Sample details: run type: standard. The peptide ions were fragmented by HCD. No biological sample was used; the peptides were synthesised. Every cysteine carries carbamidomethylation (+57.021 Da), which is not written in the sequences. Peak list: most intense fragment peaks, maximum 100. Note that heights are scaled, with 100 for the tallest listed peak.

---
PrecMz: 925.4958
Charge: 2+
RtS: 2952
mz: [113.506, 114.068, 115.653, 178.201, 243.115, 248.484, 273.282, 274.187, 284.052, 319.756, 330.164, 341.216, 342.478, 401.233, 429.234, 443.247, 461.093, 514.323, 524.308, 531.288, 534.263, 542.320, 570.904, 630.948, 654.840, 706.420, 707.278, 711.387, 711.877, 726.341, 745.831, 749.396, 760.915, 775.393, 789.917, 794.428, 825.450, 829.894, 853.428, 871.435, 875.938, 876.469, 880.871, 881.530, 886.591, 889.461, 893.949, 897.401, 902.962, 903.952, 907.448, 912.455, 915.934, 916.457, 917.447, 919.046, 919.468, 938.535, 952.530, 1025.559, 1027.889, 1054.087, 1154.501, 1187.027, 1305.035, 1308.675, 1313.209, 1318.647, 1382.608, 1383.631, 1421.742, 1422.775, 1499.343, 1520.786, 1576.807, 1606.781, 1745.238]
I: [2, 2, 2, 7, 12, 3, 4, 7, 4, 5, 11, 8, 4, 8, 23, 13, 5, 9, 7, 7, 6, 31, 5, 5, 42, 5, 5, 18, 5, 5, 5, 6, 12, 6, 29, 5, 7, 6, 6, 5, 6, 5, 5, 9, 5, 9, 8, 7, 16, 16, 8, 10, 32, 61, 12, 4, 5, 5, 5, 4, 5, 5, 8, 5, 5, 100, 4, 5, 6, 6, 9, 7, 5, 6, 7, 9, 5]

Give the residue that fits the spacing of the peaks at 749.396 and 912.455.
Here the gap is 163.059, a match for tyrosine (Y) with its residue mass of 163.063.

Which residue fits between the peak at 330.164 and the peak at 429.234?
Observed 99.070, residue mass 99.068, matched to valine (V).

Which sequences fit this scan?
VTEVLPWIYSKMEVR
Confidence: 99%
Not ruled out: none found

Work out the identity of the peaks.
274.19 -> y2 | 330.16 -> b3 | 429.23 -> b4 | 443.25 -> int. TEVL | 514.32 -> a5 | 524.31 -> b5-H2O | 534.26 -> y4 | 542.32 -> b5 | 654.84 -> y10 2+ | 711.39 -> y11 2+ | 749.40 -> y6 | 760.92 -> y12 2+ | 825.45 -> b7 | 912.46 -> y7 | 938.54 -> b8 | 1025.56 -> y8 | 1308.68 -> y10 | 1421.74 -> y11 | 1576.81 -> b13

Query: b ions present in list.
b3, b4, b5, b7, b8 and b13.

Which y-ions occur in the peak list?
y2, y4, y6, y7, y8, y10, y11 and y12.